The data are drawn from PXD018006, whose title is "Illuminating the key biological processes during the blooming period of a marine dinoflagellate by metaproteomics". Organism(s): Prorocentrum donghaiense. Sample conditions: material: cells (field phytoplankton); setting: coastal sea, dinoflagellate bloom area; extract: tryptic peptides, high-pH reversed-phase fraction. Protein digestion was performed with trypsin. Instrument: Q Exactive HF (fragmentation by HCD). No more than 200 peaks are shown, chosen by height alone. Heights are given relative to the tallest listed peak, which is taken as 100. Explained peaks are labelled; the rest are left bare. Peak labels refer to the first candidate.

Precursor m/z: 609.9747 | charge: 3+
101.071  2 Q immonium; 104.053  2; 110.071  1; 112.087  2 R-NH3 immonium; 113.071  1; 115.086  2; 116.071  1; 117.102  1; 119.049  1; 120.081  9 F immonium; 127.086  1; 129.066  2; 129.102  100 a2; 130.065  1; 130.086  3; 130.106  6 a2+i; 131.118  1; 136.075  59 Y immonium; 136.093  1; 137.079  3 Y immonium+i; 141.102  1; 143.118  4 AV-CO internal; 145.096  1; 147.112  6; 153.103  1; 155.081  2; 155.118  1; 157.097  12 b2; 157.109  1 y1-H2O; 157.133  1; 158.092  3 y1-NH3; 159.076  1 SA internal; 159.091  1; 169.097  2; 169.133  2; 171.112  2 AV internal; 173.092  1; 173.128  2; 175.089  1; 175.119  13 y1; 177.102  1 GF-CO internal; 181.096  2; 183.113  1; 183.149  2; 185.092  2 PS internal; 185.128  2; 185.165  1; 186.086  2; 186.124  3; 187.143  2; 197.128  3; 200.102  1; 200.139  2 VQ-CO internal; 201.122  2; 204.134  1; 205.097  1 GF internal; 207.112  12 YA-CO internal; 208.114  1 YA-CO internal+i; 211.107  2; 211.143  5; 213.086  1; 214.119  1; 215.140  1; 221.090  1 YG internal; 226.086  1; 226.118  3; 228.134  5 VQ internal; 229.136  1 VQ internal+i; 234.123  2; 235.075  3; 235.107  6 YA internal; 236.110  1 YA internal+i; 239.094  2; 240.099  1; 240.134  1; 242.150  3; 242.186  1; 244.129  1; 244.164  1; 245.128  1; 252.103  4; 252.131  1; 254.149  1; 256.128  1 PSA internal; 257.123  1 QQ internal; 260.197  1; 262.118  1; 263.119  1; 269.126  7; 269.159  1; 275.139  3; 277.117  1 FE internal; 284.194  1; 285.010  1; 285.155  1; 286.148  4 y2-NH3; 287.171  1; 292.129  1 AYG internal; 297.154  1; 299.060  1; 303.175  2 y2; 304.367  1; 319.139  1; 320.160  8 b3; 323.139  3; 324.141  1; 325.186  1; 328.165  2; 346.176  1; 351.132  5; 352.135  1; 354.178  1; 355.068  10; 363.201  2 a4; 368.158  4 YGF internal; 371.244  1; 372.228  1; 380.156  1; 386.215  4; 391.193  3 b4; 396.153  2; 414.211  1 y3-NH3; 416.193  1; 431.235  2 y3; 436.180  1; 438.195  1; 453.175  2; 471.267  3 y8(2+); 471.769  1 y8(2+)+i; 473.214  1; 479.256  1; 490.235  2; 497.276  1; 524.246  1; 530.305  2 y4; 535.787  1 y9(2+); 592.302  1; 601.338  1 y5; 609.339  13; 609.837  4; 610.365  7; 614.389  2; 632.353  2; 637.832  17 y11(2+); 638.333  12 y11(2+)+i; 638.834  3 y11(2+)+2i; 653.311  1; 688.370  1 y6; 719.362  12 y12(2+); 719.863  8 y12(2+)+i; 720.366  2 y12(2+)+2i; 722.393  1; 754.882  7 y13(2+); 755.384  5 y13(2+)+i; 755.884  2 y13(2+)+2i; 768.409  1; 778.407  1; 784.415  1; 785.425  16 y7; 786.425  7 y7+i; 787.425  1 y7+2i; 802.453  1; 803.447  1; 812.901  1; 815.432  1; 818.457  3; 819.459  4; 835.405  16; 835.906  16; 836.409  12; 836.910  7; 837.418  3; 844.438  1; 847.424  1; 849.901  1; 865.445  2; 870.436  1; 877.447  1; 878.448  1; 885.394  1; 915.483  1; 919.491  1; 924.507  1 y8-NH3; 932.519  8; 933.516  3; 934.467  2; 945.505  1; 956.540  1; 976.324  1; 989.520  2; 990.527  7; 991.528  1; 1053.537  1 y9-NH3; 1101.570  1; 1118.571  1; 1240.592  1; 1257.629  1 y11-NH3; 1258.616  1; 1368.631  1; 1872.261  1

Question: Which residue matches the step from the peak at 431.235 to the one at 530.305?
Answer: That is a gap of 99.070, so it matches valine (V) (residue mass 99.068).

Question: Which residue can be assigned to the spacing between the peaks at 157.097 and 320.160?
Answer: A gap of 163.063 fits tyrosine (Y), residue mass 163.063.

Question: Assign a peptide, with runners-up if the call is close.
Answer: GVYAYGFERPSAVQQR
Probability: 99%
Lower-ranked matches: none found

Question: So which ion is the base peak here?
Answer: Ion a2 is the peak at m/z 129.102: the first 2 residues (GV), charge 1+, minus CO.

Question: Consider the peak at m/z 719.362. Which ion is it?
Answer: Identity of m/z 719.362: y12(2+) - the last 12 residues (YGFERPSAVQQR), charge 2+.

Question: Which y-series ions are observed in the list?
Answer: y1, y2, y3, y4, y5, y6, y7, y8, y9, y11, y12 and y13.